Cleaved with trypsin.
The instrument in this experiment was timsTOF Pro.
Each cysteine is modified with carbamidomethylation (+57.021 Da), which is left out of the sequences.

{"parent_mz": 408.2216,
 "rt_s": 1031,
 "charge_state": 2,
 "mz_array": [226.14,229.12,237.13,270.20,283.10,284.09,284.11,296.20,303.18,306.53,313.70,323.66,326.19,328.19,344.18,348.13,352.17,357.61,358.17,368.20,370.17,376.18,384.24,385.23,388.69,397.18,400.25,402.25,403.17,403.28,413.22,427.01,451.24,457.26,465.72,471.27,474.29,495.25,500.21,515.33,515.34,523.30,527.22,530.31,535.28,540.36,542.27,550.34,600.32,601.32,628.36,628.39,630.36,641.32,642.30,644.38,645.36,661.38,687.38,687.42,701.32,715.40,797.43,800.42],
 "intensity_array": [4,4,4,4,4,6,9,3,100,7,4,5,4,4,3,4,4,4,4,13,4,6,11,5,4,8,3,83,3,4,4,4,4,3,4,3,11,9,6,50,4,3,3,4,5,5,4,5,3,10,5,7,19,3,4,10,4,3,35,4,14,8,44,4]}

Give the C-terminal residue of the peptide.
Arginine [R].

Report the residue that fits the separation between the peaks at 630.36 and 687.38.
The residue matching the gap of 57.02 is glycine (G), residue mass 57.02.

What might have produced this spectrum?
QGDLVGAR
Confidence: almost certain, 99%

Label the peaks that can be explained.
303.18 y3, 402.25 y4, 515.33 y5, 630.36 y6, 687.38 y7, 641.32 b7, 384.24 y4-H2O, 283.10 b3-H2O, 284.09 b3-NH3, 495.25 b5-H2O